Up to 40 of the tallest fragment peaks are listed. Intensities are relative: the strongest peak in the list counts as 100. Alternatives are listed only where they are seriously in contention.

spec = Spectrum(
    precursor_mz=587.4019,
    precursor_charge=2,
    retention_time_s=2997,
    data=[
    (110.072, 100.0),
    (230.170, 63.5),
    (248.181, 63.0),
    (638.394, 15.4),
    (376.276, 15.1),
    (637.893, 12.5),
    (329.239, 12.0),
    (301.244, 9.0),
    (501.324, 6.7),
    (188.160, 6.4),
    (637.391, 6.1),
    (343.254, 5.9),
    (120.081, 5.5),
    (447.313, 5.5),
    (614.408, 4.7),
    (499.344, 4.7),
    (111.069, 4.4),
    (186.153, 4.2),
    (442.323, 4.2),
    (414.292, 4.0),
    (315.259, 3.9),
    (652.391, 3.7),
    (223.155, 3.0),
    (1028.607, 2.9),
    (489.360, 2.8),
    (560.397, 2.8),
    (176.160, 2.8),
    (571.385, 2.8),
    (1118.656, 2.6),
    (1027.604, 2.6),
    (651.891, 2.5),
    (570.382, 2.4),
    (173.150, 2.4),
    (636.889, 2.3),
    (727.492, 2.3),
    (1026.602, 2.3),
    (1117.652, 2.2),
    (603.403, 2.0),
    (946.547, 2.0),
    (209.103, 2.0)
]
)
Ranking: {"[TMT6plex]-LASLIAK[TMT6plex]": "high, 90%"}
Mass error: -0.5 ppm
Explained intensity: 28%
Backbone bonds with an ion: 6 of 6
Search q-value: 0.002
From protein: 60S ribosomal protein L13, putative (PF3D7_1004000, Q8IJZ7)
Protein positions: 18-24
Protein's organism: Plasmodium falciparum
Measured neutral mass: 1172.789 Da
Order taken from the database: none
Matched peaks: 230.17 is whole tag, 376.28 is y1, 501.32 is b3, 343.25 is b1, 447.31 is y2, 614.41 is b4, 414.29 is b2, 315.26 is a1, 560.40 is y3, 727.49 is b5

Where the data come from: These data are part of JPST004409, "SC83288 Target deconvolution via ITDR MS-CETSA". The analysed material came from Plasmodium falciparum. Target deconvolution of the antimalarial compound SC83288 in live Plasmodium falciparum using isothermal dose-response mass spectrometry cellular thermal shift assay (ITDR-MS-CETSA). Cells were treated with a 10-point drug concentration range plus DMSO, heated at one of four temperatures (37, 50, 55, 60 °C), and the dose series was multiplexed by TMT labelling and split into 20 high-pH fractions per temperature. Live parasite cells treated with SC83288 dose series or DMSO, heat challenged, soluble proteins digested, TMT labelled (DMSO TMT131, highest dose TMT126), pooled, high-pH reversed-phase fractionated into 20 fractions, analysed on Q Exactive. Experimental condition: run type: fraction series; material: live cells; treatment: SC83288 dose series and vehicle (DMSO); thermal challenge temperature: 37 °C; TMT channels: 10-point SC83288 concentration range and DMSO; fraction: 8. The digest was prepared with trypsin. Instrument: Q Exactive, HCD.